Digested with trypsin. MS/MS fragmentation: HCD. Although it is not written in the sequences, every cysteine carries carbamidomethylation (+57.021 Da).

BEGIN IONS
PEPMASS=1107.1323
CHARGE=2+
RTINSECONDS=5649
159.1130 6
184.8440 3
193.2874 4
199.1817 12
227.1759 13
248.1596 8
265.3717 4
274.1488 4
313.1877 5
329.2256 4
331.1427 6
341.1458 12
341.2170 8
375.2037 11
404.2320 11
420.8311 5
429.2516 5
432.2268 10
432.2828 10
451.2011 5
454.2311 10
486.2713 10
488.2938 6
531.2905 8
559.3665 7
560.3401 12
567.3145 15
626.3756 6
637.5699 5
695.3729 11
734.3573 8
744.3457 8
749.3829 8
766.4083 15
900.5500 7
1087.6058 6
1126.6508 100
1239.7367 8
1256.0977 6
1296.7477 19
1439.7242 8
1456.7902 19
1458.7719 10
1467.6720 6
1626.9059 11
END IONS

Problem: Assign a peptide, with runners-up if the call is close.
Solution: LLVGGFGLCGIPENLIQAITK
Conf.: 0.90
Not ruled out: nothing close

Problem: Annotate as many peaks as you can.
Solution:
a2	199.18
b2	227.18
y2	248.16
internal-IQA	313.19
internal-GLC	331.14
internal-PEN	341.15
internal-NLI	341.22
internal-GFGL	375.20
y4	432.28
internal-IPEN	454.23
y5	560.34
internal-PENLI	567.31
b7-H2O	626.38
internal-PENLIQ	695.37
y8	900.55
b11	1087.61
y10	1126.65
y11	1239.74
y12	1296.75
y13	1456.79
y15	1626.91

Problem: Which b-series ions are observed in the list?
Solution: b2 and b11.